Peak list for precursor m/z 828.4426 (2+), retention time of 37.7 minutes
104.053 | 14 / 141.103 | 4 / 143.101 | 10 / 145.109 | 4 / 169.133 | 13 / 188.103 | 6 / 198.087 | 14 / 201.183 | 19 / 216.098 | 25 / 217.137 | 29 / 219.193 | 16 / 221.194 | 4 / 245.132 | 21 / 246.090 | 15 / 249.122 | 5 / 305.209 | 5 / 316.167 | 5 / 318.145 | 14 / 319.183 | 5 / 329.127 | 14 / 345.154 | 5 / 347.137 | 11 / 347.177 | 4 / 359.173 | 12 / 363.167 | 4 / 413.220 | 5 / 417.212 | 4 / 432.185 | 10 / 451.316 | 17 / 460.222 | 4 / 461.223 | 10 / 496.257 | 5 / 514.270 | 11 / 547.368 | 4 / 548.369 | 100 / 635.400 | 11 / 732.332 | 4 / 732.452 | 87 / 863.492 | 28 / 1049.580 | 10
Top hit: IMNTFSVMPSPK[+304.2054] (high, 99%)
Modified residues: an iTRAQ 8-plex tag on K12; Share of listed intensity explained: 75%; Bonds covered: 8 of 11; Observed mass: 1654.871 Da; Order not fixed by the main ion series: I1-M2, F5-V7
Peak assignments: y2 at 548.369, y4 at 732.452, a2 at 217.137, y5 at 863.492, internal NT at 216.098, b2 at 245.132, y1 at 451.316, internal MN at 246.090, internal NT-H2O at 198.087, M immonium at 104.053, internal MNT-H2O at 329.127, internal SVM at 318.145, b3 at 359.173, internal MNT at 347.137, y3 at 635.400, internal NT-CO at 188.103, whole tag at 305.209, internal NTF-H2O at 345.154, internal TF at 249.122, b4 at 460.222, internal NTF at 363.167

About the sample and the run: The digesting enzyme was trypsin. Data acquired on Q Exactive.